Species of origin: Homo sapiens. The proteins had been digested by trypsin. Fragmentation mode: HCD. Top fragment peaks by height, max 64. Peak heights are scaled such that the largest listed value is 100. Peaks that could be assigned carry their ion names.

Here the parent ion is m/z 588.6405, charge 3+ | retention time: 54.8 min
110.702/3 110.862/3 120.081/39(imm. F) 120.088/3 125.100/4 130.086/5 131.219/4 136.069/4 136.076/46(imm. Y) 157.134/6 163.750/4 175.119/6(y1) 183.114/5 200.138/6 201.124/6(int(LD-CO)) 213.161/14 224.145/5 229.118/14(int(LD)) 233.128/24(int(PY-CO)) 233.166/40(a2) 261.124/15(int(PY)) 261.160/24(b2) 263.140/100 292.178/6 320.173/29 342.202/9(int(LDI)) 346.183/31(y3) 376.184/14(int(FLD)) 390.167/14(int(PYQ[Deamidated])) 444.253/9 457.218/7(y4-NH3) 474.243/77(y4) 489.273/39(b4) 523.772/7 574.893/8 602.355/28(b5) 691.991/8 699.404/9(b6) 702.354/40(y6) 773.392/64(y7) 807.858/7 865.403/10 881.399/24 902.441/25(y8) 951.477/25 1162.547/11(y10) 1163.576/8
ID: LFLDIPYQ[Deamidated]ALDQGNR
Estimated confidence: 98%
PTMs: deamidation on Q8; Theoretical neutral mass: 1762.8890 Da; Error: +6.0 ppm; Source protein: Ornithine decarboxylase antizyme 3 (OAZ3, Q9UMX2); Protein's organism: Homo sapiens; Measured neutral mass: 1762.900 Da; Order taken from the database: L1-F2, L3-D4, L10-D11, G13-N14